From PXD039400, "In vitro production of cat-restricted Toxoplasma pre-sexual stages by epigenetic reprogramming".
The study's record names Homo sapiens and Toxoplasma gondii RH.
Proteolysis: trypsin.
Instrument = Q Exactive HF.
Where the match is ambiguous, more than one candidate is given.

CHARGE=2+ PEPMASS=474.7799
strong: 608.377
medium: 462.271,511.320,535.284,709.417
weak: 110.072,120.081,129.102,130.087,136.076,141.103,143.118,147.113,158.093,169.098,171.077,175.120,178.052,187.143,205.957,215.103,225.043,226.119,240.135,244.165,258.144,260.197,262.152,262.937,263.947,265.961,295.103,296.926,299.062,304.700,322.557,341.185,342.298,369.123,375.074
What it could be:
- APATPPPAVK, probability 0.99
PTMs: none; Elemental formula: C44H73N11O12; Theoretical neutral mass: 947.5440 Da; Mass error: +1.3 ppm; Share of listed intensity explained: 70%; From protein: Thioredoxin domain-containing protein (BN1205_004650, B9PPS0); Protein positions: 117-126; Taxon: Toxoplasma gondii; Measured neutral mass: 947.545 Da
Fragment matches:
129.102	y1-H2O
130.087	y1-NH3
141.103	a2
147.113	y1
169.098	b2
240.135	b3
341.185	b4
462.271	PPPAV internal
511.320	y5
535.284	b6
608.377	y6
709.417	y7